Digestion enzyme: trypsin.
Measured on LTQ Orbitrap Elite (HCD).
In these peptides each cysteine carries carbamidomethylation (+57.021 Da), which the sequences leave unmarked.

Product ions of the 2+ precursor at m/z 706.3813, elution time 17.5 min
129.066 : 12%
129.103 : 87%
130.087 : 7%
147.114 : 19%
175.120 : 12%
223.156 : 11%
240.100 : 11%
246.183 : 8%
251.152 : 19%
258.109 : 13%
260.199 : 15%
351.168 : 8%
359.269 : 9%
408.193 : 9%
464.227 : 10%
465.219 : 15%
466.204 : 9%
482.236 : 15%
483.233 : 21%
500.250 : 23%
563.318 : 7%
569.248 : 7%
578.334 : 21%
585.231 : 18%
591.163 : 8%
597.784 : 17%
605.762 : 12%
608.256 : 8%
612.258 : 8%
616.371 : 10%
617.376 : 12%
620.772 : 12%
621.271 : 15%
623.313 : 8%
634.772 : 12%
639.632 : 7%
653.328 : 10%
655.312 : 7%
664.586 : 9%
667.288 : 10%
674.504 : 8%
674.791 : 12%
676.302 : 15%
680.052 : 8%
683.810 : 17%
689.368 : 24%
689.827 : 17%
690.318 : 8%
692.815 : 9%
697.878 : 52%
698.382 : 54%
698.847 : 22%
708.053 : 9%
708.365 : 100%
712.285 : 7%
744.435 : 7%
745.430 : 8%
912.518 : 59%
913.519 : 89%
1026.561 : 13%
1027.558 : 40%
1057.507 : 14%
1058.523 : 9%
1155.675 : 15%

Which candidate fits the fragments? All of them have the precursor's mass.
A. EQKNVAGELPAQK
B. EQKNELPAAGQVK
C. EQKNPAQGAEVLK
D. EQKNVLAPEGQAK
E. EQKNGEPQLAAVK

Selected: C, EQKNPAQGAEVLK.

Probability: 99%
Marked peaks:
147.114  y1
260.199  y2
359.269  y3
616.371  y6
744.435  y7
912.518  y9
1026.561  y10
258.109  b2
500.250  b4
129.103  y1-H2O
130.087  y1-NH3
240.100  b2-H2O
482.236  b4-H2O
697.878  p-NH3++
698.382  p-NH3++ isotope